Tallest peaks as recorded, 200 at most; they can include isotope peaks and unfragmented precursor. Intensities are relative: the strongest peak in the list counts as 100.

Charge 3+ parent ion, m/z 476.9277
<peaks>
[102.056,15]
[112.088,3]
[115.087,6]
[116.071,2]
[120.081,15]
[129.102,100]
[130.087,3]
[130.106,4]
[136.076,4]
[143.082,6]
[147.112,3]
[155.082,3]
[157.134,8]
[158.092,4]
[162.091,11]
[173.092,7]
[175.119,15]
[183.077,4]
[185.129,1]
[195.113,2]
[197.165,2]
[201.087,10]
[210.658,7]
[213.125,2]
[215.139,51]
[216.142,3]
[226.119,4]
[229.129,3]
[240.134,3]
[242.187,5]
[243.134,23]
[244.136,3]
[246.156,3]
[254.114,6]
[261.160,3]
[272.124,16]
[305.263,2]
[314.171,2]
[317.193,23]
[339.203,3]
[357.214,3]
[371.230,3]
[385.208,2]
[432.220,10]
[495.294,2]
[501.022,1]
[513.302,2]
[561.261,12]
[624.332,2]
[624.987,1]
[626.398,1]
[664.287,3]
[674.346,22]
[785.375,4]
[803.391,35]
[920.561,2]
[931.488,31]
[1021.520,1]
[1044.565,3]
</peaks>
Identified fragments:
y(1)	175.119
y(2)	246.156
y(3)	317.193
y(4)	432.220
y(5)	561.261
y(6)	674.346
y(7)	803.391
y(8)	931.488
y(9)	1044.565
b(2)	243.134
b(3)	314.171
b(4)	385.208
y(1)-NH3	158.092
y(2)-NH3	229.129
y(7)-H2O	785.375
a(2)	215.139
a(4)	357.214
int(AA-CO)	115.087
int(AA)	143.082
int(AI-CO)	157.134
int(EA-CO)	173.092
int(EA-H2O)	183.077
int(AI)	185.129
int(EA)	201.087
int(IK)	242.187
int(EAA-H2O)	254.114
int(EAA)	272.124
int(IKE)	371.230
imm. E	102.056
imm. R-NH3	112.088
a(2) iso1	216.142
b(2) iso1	244.136
Leading candidate: IEAAIKELEDAAR (confidence 0.99)
Modified residues: none | Calculated monoisotopic mass: 1427.7620 Da | Precursor mass error: -0.5 ppm | Matched intensity: 65% | Cleavages seen: 11 of 12 | Protein match: Chaperone protein DnaK (dnaK, Q0K757) | Position in protein: 566-578 | Taxon: Cupriavidus necator | Measured neutral mass: 1427.761 Da

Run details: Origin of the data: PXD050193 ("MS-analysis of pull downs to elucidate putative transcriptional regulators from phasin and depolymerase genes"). The sample material stems from Cupriavidus necator H16. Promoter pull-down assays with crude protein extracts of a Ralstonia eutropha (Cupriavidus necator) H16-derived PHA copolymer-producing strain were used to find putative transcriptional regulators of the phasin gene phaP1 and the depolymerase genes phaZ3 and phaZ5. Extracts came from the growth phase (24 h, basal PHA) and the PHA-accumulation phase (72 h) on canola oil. Sample conditions: strain: Re2058/pCB113 (derived from H16); material: promoter pull-down eluate from crude protein extract; medium: mineral salts medium with canola oil and urea; treatment: promoter DNA pull-down. Enzyme: trypsin. What were the spectra measured on? Q Exactive HF. Multiply charged fragments may be listed at their singly charged m/z, since the data were charge-deconvoluted.